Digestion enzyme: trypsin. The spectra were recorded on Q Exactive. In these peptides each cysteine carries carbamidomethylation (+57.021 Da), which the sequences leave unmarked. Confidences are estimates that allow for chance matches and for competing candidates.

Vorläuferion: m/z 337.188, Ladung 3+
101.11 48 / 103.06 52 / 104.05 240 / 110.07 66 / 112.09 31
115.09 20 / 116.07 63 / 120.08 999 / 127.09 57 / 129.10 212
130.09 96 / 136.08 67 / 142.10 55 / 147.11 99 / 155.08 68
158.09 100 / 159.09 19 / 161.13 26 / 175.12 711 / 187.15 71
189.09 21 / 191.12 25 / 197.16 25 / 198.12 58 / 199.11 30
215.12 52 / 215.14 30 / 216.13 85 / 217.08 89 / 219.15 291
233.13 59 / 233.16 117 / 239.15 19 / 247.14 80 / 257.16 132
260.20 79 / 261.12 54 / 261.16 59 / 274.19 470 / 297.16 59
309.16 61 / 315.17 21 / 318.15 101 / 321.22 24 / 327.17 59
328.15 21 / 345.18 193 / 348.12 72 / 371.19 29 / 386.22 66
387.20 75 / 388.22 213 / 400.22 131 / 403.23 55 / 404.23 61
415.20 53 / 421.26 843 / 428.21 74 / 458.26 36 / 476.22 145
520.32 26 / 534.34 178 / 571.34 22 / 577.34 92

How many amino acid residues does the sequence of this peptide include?
Length: 8 residues.

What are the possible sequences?
KSEMLFVR (firm)

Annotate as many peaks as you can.
175.12 -> y1; 274.19 -> y2; 421.26 -> y3; 534.34 -> y4; 216.13 -> b2; 345.18 -> b3; 476.22 -> b4; 158.09 -> y1-NH3; 257.16 -> y2-NH3; 404.23 -> y3-NH3; 198.12 -> b2-H2O; 199.11 -> b2-NH3; 327.17 -> b3-H2O; 328.15 -> b3-NH3; 101.11 -> a1; 189.09 -> int SE-CO; 217.08 -> int SE; 219.15 -> int FV-CO; 233.16 -> int LF-CO; 247.14 -> int FV; 261.16 -> int LF; 348.12 -> int SEM; 104.05 -> imm(M); 112.09 -> imm(R-NH3); 120.08 -> imm(F)

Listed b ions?
b2, b3 and b4.

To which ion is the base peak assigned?
The identity of the m/z 120.08 peak is imm(F): the immonium ion of phenylalanine.

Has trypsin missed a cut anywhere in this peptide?
1 missed, following K1.

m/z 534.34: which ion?
m/z: 534.34 | Ion: y4 | Description: the last 4 residues (LFVR), charge 1+